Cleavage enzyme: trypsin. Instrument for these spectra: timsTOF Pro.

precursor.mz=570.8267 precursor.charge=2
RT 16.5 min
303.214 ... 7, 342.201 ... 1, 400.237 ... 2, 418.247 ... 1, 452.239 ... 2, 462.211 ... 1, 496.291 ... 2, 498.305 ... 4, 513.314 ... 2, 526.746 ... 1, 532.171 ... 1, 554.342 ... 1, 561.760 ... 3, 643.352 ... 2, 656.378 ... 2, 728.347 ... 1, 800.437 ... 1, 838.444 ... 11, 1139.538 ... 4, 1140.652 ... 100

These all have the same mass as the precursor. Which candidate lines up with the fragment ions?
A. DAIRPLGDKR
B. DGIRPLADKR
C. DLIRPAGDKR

Result: C, DLIRPAGDKR. Count the b and y ions that match: 4 for A, 4 for B and 8 for C.

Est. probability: 99%
Identified fragments:
303.214 y2
418.247 y3
643.352 y6
400.237 y7++
513.314 y9++
342.201 b3
498.305 b4
838.444 b8
1140.652 p